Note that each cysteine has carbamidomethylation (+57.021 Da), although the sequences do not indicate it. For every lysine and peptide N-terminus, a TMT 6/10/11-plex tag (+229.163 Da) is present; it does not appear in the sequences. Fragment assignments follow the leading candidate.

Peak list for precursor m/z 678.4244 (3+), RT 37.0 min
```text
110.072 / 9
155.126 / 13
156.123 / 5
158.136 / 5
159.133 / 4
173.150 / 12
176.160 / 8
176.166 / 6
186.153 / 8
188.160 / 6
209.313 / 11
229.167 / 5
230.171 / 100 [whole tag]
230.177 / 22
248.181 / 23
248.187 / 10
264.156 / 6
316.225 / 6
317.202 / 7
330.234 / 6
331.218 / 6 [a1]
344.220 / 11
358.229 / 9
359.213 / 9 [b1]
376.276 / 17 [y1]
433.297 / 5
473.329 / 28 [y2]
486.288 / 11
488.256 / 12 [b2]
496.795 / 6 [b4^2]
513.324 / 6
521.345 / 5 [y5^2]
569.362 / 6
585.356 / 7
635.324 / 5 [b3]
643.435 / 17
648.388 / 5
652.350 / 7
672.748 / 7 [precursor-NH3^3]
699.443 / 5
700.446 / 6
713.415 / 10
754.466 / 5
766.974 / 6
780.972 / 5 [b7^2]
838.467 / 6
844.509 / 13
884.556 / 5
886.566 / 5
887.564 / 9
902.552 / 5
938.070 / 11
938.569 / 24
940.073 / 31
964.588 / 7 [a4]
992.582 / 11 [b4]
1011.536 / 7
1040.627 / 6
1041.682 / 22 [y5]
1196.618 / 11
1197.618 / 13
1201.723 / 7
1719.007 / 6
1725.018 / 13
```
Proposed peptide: EEFKPNKPK
Confidence: 0.99
Calculated mass: 2032.2492 Da
Cleavages seen: 6 of 8
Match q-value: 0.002
Measured neutral mass: 2032.251 Da
Stretches of unproven order: P5-K7

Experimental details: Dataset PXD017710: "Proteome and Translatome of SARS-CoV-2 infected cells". The sample analysed here came from Homo sapiens. Conditions of this sample: run type: fraction series; material: cells; fraction: 6. Enzyme: trypsin. Precursors were fragmented using HCD; instrument: Q Exactive HF.